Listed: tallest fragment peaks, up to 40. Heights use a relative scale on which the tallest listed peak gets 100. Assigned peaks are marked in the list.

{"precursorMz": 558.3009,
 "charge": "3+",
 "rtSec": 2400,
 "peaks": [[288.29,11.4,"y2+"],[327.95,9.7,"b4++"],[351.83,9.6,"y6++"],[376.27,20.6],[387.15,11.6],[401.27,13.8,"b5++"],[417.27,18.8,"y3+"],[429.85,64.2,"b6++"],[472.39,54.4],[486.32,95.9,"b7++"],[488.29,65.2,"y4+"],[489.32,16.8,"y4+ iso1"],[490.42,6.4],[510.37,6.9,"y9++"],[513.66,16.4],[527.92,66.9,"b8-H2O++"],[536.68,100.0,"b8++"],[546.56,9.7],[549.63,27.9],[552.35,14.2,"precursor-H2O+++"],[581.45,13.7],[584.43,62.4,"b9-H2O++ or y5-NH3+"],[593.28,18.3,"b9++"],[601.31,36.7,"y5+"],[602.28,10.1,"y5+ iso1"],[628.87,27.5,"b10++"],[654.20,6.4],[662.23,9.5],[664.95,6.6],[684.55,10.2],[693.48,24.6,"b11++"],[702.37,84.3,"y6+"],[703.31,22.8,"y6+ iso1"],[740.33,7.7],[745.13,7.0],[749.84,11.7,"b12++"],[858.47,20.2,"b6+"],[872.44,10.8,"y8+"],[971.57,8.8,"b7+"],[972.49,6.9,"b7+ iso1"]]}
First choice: [+229.1629]-HDGDFGITLAELR [99%]
Modified residues: a TMT 6/10/11-plex tag on the N-terminus; Formula: C71[13C]4H118N19[15N]O23; Calculated mass: 1671.8783 Da; Precursor mass error: +1.5 ppm; Matched intensity: 80%; Backbone bonds with an ion: 9 of 12; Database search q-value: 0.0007; Protein match: Plasma membrane calcium-transporting ATPase 1 (ATP2B1, P20020); Measured neutral mass: 1671.881 Da; Specificity: one end was not made by the enzyme; Residues the ladder does not order: H1-D4

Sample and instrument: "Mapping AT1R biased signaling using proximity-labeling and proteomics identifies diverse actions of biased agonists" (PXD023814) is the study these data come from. Organism: Homo sapiens. Recorded for this sample: material: cells (streptavidin-enriched proximity-labeled proteins); genotype: doxycycline-inducible AT1R-APEX overexpression; extract: biotin-streptavidin enrichment; method: TMT multiplexed labeling, Orbitrap. For digestion, trypsin was used. Peptide fragmentation: CID. The fragment scans are low resolution (about ±0.5 m/z).